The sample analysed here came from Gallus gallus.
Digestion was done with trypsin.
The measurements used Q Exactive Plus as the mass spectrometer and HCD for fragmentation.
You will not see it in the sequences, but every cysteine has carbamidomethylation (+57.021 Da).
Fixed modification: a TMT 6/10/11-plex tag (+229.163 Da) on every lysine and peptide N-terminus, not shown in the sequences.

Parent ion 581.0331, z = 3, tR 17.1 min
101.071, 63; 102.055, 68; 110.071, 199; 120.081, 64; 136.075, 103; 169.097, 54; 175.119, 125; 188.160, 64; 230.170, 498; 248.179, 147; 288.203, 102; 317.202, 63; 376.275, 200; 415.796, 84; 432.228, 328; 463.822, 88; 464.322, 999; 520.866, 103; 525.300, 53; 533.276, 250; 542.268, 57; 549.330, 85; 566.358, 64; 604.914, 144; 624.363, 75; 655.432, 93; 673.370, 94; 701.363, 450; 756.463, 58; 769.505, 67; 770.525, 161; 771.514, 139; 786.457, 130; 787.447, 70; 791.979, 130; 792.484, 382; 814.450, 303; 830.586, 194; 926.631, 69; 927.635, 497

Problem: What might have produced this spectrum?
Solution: SDTPALPPKK (confident, 99%)

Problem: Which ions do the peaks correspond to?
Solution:
376.275 y1
830.586 y3
415.796 y3²⁺
927.635 y4
464.322 y4²⁺
520.866 y5²⁺
604.914 y7²⁺
655.432 y8²⁺
317.202 b1
432.228 b2
533.276 b3
701.363 b5
814.450 b6
673.370 a5
786.457 a6
169.097 int. PA
230.170 tag ion

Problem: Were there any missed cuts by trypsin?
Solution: Cleavage was missed after K9, for a total of 1.